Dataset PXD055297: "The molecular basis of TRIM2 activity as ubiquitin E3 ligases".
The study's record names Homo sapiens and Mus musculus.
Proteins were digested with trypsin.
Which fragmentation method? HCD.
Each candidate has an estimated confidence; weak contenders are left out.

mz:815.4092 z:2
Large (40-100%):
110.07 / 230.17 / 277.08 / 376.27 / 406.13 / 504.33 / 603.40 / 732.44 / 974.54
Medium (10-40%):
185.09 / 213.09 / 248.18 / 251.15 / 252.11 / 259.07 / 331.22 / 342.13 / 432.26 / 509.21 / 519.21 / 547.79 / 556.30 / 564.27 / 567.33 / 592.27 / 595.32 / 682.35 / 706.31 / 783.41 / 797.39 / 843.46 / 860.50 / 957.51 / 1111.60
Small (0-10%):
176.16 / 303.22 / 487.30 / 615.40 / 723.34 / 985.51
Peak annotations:
ion	m/z
y1	376.27
y2	504.33
y3	603.40
y4	732.44
y5	860.50
y6	974.54
y7	1111.60
y7++	556.30
b2	277.08
b3	406.13
b4	519.21
y2-NH3	487.30
y6-NH3	957.51
y7-NH3++	547.79
b2-CH4SO	213.09
b2-H2O	259.07
b3-CH4SO	342.13
b5-CH4SO	592.27
b6-CH4SO	706.31
prec-CH4SO++	783.41
int(LH)	251.15
int(HN)	252.11
imm H	110.07
intact tag	230.17
ID: M(ox)EELHNQEVQK(tmt)
Match confidence: 99%
PTMs: oxidation on M1 and a TMT 6/10/11-plex tag on K11
Mass error: +0.5 ppm
Explained intensity: 81%
Bonds covered: 9 of 10
Neutral mass: 1628.804 Da